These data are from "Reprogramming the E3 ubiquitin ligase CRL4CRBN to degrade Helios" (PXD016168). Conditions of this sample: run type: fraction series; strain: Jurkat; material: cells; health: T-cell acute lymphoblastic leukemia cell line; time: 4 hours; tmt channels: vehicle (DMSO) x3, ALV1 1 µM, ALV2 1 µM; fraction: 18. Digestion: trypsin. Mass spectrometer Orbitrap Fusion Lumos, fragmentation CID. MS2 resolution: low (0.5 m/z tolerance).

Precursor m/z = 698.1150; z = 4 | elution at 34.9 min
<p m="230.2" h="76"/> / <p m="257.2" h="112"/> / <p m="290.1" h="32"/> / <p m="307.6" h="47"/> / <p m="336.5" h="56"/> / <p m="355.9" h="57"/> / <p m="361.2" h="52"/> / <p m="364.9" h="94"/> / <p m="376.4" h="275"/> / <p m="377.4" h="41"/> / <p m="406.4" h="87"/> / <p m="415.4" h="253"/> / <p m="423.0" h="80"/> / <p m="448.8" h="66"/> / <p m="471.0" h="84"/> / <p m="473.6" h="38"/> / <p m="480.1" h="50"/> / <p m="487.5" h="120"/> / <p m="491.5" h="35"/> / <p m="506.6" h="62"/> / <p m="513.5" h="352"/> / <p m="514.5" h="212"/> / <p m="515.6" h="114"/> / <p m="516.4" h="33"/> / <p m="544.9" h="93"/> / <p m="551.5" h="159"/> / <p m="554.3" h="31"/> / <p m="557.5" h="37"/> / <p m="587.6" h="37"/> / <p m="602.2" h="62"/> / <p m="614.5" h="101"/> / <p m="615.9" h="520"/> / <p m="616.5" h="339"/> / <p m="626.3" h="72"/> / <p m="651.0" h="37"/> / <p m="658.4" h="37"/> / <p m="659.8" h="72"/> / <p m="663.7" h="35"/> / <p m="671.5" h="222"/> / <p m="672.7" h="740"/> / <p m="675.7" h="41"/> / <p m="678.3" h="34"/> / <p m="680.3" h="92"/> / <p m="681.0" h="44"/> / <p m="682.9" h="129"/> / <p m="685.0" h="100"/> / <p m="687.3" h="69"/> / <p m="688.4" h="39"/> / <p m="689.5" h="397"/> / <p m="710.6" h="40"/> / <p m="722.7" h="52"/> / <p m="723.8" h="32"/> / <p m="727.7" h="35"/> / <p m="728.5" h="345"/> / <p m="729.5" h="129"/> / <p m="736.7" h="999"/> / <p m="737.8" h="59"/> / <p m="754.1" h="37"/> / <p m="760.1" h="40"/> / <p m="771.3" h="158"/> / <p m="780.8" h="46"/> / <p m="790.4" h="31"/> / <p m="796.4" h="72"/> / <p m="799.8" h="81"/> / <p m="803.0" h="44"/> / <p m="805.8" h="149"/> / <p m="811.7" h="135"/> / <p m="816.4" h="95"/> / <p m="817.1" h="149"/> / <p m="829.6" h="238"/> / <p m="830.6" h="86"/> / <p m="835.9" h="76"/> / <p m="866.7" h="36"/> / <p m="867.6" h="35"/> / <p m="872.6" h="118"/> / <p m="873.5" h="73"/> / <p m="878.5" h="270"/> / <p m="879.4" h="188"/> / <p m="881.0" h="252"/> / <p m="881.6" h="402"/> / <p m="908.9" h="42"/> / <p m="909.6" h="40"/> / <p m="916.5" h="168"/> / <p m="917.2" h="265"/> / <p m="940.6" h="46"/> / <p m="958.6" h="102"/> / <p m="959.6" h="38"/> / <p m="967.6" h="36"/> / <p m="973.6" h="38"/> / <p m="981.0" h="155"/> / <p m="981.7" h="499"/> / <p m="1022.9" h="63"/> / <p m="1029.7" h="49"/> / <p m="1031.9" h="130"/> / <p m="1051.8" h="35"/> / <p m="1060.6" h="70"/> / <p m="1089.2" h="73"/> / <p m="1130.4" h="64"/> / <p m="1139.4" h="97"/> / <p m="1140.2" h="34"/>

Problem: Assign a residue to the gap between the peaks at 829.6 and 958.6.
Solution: Taking the difference yields 129.0, in agreement with glutamate (E), residue mass 129.0.

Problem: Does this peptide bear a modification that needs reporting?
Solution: Yes, the peptide bears a TMT 6/10/11-plex tag on the N-terminus, a TMT 6/10/11-plex tag on K1, carbamidomethylation on C10 and a TMT 6/10/11-plex tag on K19.

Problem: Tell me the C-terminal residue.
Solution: K = lysine.

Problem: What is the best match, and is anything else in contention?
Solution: {"[TMT6plex]-K[TMT6plex]QEEGAEIQC[Carbamidomethyl]EAETGGTHK[TMT6plex]": "near certain"}

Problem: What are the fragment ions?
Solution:
- y2++, 257.2
- y5++, 364.9
- y1, 376.4
- y1 isotope, 377.4
- y6++, 415.4
- b3++, 423.0
- b4++, 487.5
- y2, 513.5
- b6++, 551.5
- y3, 614.5
- b7++, 615.9
- y4, 671.5
- b8++, 672.7
- y5, 728.5
- y5 isotope, 729.5
- b9++, 736.7
- b18+++, 805.8
- b10++, 816.4
- y6, 829.6
- y6 isotope, 830.6
- b12++, 916.5
- y7, 958.6
- y7 isotope, 959.6
- b13++, 981.0
- b14++, 1031.9
- b17++, 1139.4

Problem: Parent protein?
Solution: Transcription termination factor 2 (TTF2, Q9UNY4), residues 195 to 213.

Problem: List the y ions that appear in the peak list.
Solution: y1, y2, y3, y4, y5, y6 and y7.

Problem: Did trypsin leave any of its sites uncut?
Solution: 1 altogether: after K1.